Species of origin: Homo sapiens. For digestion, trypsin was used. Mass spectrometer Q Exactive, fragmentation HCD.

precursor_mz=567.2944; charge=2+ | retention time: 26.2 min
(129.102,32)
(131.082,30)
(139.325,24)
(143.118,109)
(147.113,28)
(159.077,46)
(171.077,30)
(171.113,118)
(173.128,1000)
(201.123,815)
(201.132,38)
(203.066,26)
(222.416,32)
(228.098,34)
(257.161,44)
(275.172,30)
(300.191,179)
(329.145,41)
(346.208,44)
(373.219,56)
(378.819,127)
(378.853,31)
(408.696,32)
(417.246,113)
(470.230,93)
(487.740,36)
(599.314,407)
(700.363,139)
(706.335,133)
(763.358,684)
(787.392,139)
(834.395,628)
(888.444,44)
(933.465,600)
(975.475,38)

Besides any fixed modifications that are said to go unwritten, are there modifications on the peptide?
No, nothing to report.

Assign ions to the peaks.
| m/z | ion |
|---|---|
| 147.113 | y_1 |
| 275.172 | y_2 |
| 346.208 | y_3 |
| 417.246 | y_4 |
| 706.335 | y_7 |
| 763.358 | y_8 |
| 834.395 | y_9 |
| 933.465 | y_10 |
| 201.123 | b_2 |
| 300.191 | b_3 |
| 129.102 | y_1-H2O |
| 257.161 | y_2-H2O |
| 408.696 | y_9-H2O^2 |
| 173.128 | a_2 |
| 143.118 | internal-VA-CO |
| 171.113 | internal-VA |
| 203.066 | internal-SD |

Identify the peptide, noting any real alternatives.
TVVAGSSDAAQK (99%)